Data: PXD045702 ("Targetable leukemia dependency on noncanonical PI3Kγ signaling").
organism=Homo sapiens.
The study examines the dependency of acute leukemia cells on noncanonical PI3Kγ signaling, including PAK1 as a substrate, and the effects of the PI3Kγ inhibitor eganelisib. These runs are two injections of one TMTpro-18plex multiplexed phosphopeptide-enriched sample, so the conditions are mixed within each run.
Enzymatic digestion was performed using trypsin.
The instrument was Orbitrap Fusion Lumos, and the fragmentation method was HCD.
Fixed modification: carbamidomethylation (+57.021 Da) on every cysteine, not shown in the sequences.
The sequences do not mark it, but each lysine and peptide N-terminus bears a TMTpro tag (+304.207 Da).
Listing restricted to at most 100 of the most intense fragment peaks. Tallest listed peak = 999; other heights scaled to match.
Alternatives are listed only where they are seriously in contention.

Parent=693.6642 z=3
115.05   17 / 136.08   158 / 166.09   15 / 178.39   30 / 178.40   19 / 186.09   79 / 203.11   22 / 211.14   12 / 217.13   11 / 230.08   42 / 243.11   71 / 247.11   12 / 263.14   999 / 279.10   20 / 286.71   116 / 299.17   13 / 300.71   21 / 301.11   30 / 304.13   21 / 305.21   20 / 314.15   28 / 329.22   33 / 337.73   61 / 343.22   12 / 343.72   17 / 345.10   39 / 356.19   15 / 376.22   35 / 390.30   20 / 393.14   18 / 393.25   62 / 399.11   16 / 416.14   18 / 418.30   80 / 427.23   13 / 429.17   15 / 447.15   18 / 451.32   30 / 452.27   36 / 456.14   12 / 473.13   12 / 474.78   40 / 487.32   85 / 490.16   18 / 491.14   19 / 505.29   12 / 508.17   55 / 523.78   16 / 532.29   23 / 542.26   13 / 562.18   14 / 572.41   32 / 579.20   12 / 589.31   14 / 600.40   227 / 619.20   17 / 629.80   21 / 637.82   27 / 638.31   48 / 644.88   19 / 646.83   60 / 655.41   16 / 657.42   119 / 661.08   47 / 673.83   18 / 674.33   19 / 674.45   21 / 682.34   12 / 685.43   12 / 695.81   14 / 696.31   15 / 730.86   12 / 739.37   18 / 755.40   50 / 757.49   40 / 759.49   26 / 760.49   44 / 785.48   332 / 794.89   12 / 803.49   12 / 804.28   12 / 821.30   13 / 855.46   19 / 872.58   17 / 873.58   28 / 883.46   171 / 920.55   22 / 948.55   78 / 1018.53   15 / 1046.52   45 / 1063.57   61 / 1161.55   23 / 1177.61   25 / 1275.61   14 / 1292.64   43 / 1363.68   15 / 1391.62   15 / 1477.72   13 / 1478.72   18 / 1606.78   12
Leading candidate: LS[Phospho]LGQYDNDAGGQLPF
Estimated confidence: almost certain
Calculated mass: 2077.9682 Da | Precursor mass error: +1.2 ppm | Intensity explained: 68% | Bonds covered: 8 of 15 | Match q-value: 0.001 | Organism: Homo sapiens | Neutral mass: 2077.971 Da | Peptide ends: one end was not made by the enzyme
Annotated peaks: GG internal (115.05), immonium Y (136.08), y1 (166.09), GQ internal (186.09), LP internal (211.14), DN internal (230.08), GGQ internal (243.11), y2 (263.14), YD internal (279.10), LGQ internal (299.17), NDA internal (301.11), cleaved tag (305.21), AGGQ internal (314.15), DND internal (345.10), GGQL internal (356.19), y3 (376.22), a1 (390.30), YDN internal (393.14), DNDA internal (416.14), b1 (418.30), b2-H3PO4 (487.32), YDND internal (508.17), b3-H3PO4 (600.40), b4-H3PO4 (657.42), b4 (755.40), b5-H3PO4 (785.48), a5 (855.46), b5 (883.46), b6-H3PO4 (948.55), a6 (1018.53), b6 (1046.52), b7-H3PO4 (1063.57), b7 (1161.55), b8-H3PO4 (1177.61), b9-H3PO4 (1292.64), b10-H3PO4 (1363.68), b12-H3PO4 (1477.72), b12-H3PO4+i (1478.72)